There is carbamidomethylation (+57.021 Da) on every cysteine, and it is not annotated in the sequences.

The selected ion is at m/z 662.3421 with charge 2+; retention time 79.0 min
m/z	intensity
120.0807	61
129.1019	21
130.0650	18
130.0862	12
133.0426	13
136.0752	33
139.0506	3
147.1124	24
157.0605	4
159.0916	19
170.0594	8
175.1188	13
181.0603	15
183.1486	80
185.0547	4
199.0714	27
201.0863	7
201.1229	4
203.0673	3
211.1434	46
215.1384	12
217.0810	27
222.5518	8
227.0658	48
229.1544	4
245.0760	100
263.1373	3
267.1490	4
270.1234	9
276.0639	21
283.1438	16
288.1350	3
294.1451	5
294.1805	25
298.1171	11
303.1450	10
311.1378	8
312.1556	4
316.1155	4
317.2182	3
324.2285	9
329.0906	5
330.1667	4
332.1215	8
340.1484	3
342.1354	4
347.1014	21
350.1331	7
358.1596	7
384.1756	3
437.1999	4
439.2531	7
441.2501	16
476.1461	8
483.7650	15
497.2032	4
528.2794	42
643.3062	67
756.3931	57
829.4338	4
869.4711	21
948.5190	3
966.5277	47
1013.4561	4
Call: EDLPIIN[+0.9840]SFFK
Est. probability: 99%
Mods: deamidation on N7 | Molecular formula: C63H94N12O19 | Theoretical neutral mass: 1322.6758 Da | Precursor error: -4.7 ppm | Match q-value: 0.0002 | Taxon: Mus musculus | Measured neutral mass: 1322.670 Da
Marked peaks:
147.1124,y1
294.1805,y2
441.2501,y3
528.2794,y4
643.3062,y5
756.3931,y6
869.4711,y7
966.5277,y8
483.7650,y8^2
245.0760,b2
358.1596,b3
129.1019,y1-H2O
130.0862,y1-NH3
948.5190,y8-H2O
227.0658,b2-H2O
340.1484,b3-H2O
437.1999,b4-H2O
217.0810,a2
330.1667,a3
183.1486,LP-CO internal
185.0547,N[+0.9840]S-H2O internal
203.0673,N[+0.9840]S internal
211.1434,LP internal
324.2285,LPI internal
332.1215,N[+0.9840]SF-H2O internal
350.1331,N[+0.9840]SF internal
439.2531,DLPI internal
497.2032,N[+0.9840]SFF internal
120.0807,immonium F

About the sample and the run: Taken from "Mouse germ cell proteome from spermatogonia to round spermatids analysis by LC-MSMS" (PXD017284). This sample is of Mus musculus origin. The sample: material: male germ cells; time: round spermatids; fraction: fraction 1. Enzyme: trypsin. Mass spectrometer Q Exactive HF, fragmentation HCD.